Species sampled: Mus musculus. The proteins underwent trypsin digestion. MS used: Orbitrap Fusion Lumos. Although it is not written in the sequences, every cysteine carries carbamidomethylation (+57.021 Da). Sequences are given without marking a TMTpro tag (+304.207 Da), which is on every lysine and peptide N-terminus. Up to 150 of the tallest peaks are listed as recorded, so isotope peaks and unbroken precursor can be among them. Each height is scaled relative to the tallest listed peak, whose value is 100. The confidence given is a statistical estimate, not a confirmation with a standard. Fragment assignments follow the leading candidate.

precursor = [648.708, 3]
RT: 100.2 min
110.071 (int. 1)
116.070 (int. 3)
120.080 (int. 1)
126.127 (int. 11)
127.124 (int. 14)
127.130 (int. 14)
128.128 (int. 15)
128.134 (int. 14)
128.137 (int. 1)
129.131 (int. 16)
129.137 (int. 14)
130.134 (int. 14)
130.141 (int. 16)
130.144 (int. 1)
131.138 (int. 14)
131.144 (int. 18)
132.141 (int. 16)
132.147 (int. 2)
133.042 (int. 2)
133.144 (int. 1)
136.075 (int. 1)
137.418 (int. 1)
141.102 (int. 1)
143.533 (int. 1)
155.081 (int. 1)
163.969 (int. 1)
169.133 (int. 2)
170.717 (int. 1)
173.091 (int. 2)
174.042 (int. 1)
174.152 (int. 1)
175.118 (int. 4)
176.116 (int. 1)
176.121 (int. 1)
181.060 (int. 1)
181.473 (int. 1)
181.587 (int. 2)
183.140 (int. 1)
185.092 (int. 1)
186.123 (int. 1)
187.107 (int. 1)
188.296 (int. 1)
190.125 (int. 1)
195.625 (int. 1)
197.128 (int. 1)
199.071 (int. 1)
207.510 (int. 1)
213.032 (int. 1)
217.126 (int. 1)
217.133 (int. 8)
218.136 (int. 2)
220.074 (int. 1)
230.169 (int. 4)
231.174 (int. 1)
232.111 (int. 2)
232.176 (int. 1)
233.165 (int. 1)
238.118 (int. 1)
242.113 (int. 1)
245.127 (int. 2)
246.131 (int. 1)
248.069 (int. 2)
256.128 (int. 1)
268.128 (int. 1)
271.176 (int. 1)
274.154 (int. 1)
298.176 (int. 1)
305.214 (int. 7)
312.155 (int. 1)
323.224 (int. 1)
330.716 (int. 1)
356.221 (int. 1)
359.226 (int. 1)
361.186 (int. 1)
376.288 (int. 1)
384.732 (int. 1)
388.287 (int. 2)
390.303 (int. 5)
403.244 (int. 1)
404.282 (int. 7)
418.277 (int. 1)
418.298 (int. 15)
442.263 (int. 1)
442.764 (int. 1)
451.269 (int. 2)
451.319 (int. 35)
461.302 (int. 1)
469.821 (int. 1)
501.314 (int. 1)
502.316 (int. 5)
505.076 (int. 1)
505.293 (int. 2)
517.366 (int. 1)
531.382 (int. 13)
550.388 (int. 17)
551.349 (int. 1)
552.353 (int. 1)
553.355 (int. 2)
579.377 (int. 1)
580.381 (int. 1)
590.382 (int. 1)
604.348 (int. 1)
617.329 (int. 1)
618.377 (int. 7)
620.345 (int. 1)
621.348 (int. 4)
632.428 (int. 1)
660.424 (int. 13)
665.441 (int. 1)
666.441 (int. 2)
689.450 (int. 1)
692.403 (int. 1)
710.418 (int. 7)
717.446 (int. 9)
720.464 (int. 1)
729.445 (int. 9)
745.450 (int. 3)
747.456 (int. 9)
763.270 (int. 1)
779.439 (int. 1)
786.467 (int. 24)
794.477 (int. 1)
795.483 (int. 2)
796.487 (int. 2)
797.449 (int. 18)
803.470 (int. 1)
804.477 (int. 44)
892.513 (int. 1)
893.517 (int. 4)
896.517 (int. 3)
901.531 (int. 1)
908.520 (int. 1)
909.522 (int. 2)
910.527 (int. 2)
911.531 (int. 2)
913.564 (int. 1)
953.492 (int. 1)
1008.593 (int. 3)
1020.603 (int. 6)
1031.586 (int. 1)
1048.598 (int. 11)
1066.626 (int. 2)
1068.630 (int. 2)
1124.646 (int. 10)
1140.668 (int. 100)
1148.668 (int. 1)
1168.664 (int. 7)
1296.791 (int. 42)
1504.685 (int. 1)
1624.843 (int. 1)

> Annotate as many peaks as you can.
451.319 (y1); 550.388 (y2); 710.418 (y3); 797.449 (y4); 896.517 (y5); 418.298 (b1); 531.382 (b2); 660.424 (b3); 747.456 (b4); 804.477 (b5); 901.531 (b6); 1048.598 (b7); 692.403 (y3-H2O); 779.439 (y4-H2O); 729.445 (b4-H2O); 786.467 (b5-H2O); 390.303 (a1); 632.428 (a3); 1020.603 (a7); 155.081 (GP internal); 187.107 (VS internal); 217.133 (PF-CO internal); 220.074 (SC-CO internal); 242.113 (SGP internal); 245.127 (PF internal); 248.069 (SC internal); 120.080 (immonium F); 133.042 (immonium C(cam)); 305.214 (tag ion); 126.127 (reporter ion); 127.124 (reporter ion); 127.130 (reporter ion); 128.128 (reporter ion); 128.134 (reporter ion); 128.137 (reporter ion); 129.131 (reporter ion); 129.137 (reporter ion); 130.134 (reporter ion); 130.141 (reporter ion); 130.144 (reporter ion); 131.138 (reporter ion); 131.144 (reporter ion); 132.141 (reporter ion); 132.147 (reporter ion); 133.144 (reporter ion); 218.136 (PF-CO internal iso1)

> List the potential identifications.
ILESGPFVSCVK (confidence 99%)

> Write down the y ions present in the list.
y1, y2, y3, y4 and y5.